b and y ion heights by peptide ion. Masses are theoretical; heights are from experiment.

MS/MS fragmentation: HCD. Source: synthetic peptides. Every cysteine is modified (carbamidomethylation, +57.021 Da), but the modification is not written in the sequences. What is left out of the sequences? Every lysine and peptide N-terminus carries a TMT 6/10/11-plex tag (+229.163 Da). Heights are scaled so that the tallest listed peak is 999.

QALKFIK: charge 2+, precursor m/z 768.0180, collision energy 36
358.229 / 719 <b1>
376.276 / 999 <y1>
429.266 / 519 <b2>
450.308 / 100 <b4++>
489.360 / 350 <y2>
497.347 / 120 <y4++>
523.842 / 280 <b5++>
542.350 / 400 <b3>
553.889 / 170 <y5++>
580.384 / 320 <b6++>
589.407 / 539 <y6++>
636.428 / 599 <y3>
899.608 / 679 <b4>
993.686 / 490 <y4>
1046.676 / 589 <b5>
1106.770 / 310 <y5>
1159.760 / 579 <b6>
1177.807 / 769 <y6>

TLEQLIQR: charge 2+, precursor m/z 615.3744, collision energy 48
175.119 / 899 <y1>
303.178 / 190 <y2>
331.218 / 539 <b1>
416.262 / 80 <y3>
444.302 / 470 <b2>
529.346 / 90 <y4>
573.345 / 999 <b3>
657.404 / 200 <y5>
701.403 / 979 <b4>
814.487 / 200 <b5>
899.531 / 80 <y7>
927.571 / 20 <b6>

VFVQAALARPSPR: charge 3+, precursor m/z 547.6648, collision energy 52
175.119 / 420 <y1>
272.172 / 160 <y2>
306.682 / 10 <y5++>
329.239 / 769 <b1>
359.204 / 40 <y3>
434.262 / 20 <y8++>
456.257 / 370 <y4>
469.780 / 10 <y9++>
476.307 / 999 <b2>
533.809 / 20 <y10++>
575.375 / 450 <b3>
583.344 / 20 <y11++>
612.358 / 10 <y5>
656.878 / 20 <y12++>
683.395 / 10 <y6>
703.434 / 240 <b4>
774.471 / 90 <b5>
845.508 / 30 <b6>
867.516 / 10 <y8>
938.553 / 10 <y9>

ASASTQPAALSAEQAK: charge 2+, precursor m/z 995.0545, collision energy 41
301.207 / 539 <b1>
376.276 / 599 <y1>
388.239 / 649 <b2>
447.313 / 509 <y2>
459.276 / 599 <b3>
546.308 / 759 <b4>
575.371 / 330 <y3>
647.356 / 539 <b5>
704.414 / 240 <y4>
775.415 / 999 <b6>
862.483 / 340 <y6>
872.468 / 60 <b7>
943.505 / 260 <b8>
975.567 / 130 <y7>
1014.542 / 210 <b9>
1046.604 / 110 <y8>
1117.641 / 40 <y9>
1127.626 / 80 <b10>
1214.694 / 310 <y10>
1285.695 / 20 <b12>
1414.738 / 20 <b13>